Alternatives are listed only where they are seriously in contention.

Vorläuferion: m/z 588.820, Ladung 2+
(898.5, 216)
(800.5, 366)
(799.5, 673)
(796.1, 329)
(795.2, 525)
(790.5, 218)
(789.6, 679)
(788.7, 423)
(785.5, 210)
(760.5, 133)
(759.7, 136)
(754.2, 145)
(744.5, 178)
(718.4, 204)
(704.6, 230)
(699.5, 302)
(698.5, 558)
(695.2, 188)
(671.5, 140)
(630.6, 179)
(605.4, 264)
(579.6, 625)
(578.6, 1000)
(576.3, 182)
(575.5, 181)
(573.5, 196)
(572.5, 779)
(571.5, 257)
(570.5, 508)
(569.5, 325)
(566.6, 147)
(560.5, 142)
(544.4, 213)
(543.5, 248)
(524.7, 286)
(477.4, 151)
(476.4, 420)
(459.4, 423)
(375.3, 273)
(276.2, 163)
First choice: YDINVIGINR [0.99]
Molecular formula: C52H85N15O16
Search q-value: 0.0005
Observed mass: 1175.625 Da
Residues the ladder does not order: Y1-D2, G7-R10
Assignments: 459.4 y4; 572.5 y5; 573.5 y5 13C; 605.4 b5; 671.5 y6; 718.4 b6; 785.5 y7; 898.5 y8

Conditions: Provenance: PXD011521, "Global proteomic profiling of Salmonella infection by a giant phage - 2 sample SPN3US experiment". Protease for the digest: trypsin. Run on LTQ Orbitrap Velos. Fragments were measured at unit resolution, so match them within 0.5 m/z.